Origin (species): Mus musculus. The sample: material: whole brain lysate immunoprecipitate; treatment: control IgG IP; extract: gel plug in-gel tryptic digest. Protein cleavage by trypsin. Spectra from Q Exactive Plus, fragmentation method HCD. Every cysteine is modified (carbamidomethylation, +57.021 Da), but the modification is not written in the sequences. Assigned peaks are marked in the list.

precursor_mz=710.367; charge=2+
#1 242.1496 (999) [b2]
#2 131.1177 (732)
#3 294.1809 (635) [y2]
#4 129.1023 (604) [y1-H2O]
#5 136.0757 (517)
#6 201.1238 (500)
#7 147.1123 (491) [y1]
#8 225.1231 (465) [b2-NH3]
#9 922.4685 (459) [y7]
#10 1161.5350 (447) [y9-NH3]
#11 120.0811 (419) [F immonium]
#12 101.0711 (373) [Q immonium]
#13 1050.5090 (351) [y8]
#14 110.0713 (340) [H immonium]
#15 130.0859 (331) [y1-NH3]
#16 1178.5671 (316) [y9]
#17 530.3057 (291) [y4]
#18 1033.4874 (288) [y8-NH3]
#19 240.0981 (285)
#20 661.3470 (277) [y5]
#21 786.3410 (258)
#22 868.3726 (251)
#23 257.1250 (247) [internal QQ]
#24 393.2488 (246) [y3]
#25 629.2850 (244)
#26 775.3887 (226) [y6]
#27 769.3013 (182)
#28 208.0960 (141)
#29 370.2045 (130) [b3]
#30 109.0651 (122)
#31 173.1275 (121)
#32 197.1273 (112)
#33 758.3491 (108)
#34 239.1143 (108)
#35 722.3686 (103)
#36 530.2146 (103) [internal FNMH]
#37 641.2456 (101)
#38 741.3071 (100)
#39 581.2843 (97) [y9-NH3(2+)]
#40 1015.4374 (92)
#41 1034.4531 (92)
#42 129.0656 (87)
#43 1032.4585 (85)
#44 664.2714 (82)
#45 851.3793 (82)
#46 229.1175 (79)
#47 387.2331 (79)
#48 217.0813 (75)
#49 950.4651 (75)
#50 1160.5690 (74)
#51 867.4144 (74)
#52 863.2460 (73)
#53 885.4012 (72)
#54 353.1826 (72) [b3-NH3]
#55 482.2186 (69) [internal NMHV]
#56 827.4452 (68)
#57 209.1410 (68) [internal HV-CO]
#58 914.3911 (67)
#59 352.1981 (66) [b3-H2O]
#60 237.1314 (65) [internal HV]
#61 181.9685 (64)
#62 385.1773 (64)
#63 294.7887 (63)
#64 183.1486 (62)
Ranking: {"LQQQFNMHVFK": "secure"}
PTMs: none
Elemental formula: C65H98N18O16S
Theoretical neutral mass: 1418.7129 Da
Share of listed intensity explained: 61%
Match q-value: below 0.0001
Protein: Unconventional myosin-Va (Myo5a, Q99104)
Protein positions: 461-471
Protein's organism: Mus musculus
Order not shown by the fragments: L1-Q2